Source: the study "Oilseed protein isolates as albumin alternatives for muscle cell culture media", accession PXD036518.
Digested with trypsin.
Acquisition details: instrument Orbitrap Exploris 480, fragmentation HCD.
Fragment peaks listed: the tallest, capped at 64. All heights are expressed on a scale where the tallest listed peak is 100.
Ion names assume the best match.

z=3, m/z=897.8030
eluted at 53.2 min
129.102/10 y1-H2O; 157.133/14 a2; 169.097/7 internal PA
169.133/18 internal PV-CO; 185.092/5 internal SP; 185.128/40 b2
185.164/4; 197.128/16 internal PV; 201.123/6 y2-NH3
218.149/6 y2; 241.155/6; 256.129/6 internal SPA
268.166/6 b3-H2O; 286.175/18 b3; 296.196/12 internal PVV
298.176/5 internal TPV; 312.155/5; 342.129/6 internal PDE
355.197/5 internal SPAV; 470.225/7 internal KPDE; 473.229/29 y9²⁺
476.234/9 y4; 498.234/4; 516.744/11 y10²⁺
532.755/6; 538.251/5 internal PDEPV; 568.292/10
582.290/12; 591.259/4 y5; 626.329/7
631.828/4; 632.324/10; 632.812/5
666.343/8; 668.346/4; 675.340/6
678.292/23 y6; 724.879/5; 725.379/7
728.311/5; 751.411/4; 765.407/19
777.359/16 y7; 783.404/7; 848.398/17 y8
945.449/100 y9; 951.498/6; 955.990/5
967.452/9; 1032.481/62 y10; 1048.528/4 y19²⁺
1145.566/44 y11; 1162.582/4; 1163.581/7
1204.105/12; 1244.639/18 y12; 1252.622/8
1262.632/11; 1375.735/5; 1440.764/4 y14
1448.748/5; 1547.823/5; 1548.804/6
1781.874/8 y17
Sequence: IATPVNWKPDEPVVISPAVSDEEAK (confidence 0.99)
Modified residues: none
Elemental formula: C121H191N29O40
Theoretical neutral mass: 2690.3803 Da
Precursor mass error: +2.5 ppm
Explained intensity: 71%
Bonds covered: 15 of 24
Stretches of unproven order: I1-A2, P4-N6, W7-K8, P9-E11, P12-V13, A24-K25